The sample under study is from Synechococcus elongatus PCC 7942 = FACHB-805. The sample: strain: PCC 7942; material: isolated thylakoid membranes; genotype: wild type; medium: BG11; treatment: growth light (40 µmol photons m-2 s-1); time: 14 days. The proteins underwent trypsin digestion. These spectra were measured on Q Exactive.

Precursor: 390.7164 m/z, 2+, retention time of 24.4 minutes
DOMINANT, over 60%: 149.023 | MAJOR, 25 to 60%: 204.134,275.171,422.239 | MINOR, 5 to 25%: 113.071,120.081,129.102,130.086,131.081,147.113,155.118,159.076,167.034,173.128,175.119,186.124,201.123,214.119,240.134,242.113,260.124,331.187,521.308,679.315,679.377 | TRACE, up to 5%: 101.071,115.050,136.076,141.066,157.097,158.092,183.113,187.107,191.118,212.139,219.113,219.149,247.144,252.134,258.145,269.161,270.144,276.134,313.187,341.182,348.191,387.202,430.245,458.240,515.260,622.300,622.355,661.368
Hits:
1. TGTVFAGK - 0.99
Formula: C35H57N9O11
Monoisotopic mass: 779.4178 Da
Error: +0.6 ppm
Backbone bonds with an ion: 7 of 7
From protein: Protein SphX (sphX, P39665)
Protein positions: 313-320
Species: Synechococcus elongatus
Observed mass: 779.418 Da
Peaks accounted for:
* 147.113 = y1
* 204.134 = y2
* 275.171 = y3
* 422.239 = y4
* 521.308 = y5
* 622.355 = y6
* 679.377 = y7
* 159.076 = b2
* 260.124 = b3
* 129.102 = y1-H2O
* 130.086 = y1-NH3
* 186.124 = y2-H2O
* 187.107 = y2-NH3
* 258.145 = y3-NH3
* 661.368 = y7-H2O
* 331.187 = y7-H2O++
* 141.066 = b2-H2O
* 242.113 = b3-H2O
* 341.182 = b4-H2O
* 131.081 = a2
* 173.128 = internal TV-CO
* 183.113 = internal TV-H2O
* 191.118 = internal FA-CO
* 201.123 = internal TV
* 219.113 = internal FA
* 219.149 = internal VF-CO
* 247.144 = internal VF
* 276.134 = internal FAG
* 348.191 = internal TVF
* 120.081 = imm(F)